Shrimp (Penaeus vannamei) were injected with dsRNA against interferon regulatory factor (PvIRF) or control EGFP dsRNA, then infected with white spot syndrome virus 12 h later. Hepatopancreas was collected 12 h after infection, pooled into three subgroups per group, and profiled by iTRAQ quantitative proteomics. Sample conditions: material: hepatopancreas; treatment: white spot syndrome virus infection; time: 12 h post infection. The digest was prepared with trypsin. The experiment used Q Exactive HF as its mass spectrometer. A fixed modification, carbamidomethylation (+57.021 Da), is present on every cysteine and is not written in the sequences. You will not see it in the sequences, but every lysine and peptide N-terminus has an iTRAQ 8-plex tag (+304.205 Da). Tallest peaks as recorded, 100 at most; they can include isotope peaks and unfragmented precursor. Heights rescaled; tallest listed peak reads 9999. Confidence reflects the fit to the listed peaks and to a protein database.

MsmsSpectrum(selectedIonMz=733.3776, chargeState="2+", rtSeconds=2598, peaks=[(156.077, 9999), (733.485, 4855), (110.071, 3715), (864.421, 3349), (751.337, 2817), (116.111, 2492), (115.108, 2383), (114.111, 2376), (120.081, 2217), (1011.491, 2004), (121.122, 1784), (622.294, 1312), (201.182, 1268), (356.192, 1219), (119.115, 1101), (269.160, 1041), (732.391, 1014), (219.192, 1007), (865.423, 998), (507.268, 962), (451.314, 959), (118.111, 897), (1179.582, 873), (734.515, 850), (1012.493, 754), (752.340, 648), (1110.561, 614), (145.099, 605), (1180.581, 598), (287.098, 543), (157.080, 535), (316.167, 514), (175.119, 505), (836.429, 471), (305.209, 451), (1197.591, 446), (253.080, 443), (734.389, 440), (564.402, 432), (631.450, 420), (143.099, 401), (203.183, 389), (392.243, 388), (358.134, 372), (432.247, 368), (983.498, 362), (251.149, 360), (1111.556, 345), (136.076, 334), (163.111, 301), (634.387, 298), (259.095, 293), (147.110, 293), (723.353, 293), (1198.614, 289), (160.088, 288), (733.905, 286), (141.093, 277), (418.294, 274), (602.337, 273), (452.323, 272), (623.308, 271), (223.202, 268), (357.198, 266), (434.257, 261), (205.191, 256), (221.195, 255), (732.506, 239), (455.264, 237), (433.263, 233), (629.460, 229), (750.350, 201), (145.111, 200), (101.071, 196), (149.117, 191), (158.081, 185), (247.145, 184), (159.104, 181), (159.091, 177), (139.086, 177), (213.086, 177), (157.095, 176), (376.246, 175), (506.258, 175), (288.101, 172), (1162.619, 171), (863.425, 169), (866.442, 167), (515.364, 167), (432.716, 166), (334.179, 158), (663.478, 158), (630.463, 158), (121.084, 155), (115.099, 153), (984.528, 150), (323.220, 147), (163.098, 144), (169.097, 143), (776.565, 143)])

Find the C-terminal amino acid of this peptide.
Histidine [H].

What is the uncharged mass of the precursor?
That works out to 1464.741 Da: (m/z − 1.00728) × 2.

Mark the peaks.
[(156.077, "y(1)"), (110.071, "H immonium"), (864.421, "b(5)"), (751.337, "b(4)"), (116.111, "tag reporter"), (115.108, "tag reporter"), (114.111, "tag reporter"), (1011.491, "b(6)"), (121.122, "tag reporter"), (622.294, "b(3)"), (356.192, "y(3)"), (119.115, "tag reporter"), (269.160, "y(2)"), (865.423, "b(5) 13C"), (507.268, "b(2)"), (118.111, "tag reporter"), (1179.582, "b(8)-H2O"), (1012.493, "b(6) 13C"), (752.340, "b(4) 13C"), (1110.561, "b(7)"), (1180.581, "b(8)-H2O 13C"), (157.080, "y(1) 13C"), (836.429, "a(5)"), (305.209, "cleaved tag"), (1197.591, "b(8)"), (392.243, "b(1)"), (983.498, "a(6)"), (251.149, "y(2)-H2O"), (1111.556, "b(7) 13C"), (602.337, "y(5)"), (357.198, "y(3) 13C"), (455.264, "y(4)"), (247.145, "FV internal")]

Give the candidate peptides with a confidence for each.
SDDEIFVSLH, probability 99%

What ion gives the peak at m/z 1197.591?
Assignment for m/z 1197.591: b(8), i.e. the first 8 residues (SDDEIFVS), charge 1+.